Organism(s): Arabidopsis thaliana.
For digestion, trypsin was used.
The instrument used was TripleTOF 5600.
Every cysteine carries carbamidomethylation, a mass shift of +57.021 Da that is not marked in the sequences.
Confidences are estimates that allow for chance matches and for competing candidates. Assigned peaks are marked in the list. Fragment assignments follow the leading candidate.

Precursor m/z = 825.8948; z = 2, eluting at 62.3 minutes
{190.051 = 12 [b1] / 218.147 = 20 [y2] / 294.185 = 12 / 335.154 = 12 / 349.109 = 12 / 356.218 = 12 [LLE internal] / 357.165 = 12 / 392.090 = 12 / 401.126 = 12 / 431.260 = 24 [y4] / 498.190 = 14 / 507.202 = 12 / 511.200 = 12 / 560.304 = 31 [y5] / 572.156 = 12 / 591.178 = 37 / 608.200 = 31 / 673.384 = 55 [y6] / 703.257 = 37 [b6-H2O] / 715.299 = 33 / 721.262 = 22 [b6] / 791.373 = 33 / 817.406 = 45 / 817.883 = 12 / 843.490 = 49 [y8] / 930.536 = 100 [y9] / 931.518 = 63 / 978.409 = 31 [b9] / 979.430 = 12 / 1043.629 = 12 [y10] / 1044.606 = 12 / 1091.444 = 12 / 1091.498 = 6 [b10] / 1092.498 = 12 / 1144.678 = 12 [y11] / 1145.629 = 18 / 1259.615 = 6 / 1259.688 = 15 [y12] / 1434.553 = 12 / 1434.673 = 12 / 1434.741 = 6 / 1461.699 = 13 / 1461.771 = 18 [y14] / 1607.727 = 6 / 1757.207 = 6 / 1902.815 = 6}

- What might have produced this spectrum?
  [Acetyl]-M[Oxidation]DSDTLSGLLENVAK
Conf.: confident

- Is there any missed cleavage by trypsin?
  None present.

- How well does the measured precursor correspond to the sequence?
  Compared with the calculated m/z (825.8982), the error amounts to -4.1 ppm.

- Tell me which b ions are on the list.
  b1, b6, b9 and b10.

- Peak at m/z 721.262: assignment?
  m/z 721.262: b6, the first 6 residues (MDSDTL), charge 1+.